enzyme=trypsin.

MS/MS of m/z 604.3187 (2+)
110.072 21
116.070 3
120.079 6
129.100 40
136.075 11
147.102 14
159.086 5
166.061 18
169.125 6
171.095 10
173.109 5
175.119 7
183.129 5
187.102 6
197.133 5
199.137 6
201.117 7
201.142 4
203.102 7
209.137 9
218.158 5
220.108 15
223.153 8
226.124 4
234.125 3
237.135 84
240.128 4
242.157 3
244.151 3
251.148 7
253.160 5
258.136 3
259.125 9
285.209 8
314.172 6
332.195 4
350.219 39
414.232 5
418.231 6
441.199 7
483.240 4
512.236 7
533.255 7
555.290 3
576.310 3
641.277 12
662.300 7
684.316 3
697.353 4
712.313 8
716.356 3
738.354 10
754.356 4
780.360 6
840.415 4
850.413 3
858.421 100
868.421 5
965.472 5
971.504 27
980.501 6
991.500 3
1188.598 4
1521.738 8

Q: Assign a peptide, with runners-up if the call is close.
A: VHIPVEDAEAK (very high)

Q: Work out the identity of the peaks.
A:
imm H	110.072
a2	209.137
b2	237.135
b3	350.219
y4	418.231
int PVED	441.199
int PVEDA	512.236
y5	533.255
int PVEDAE	641.277
y6	662.300
y8-H2O	840.415
y8	858.421
y9	971.504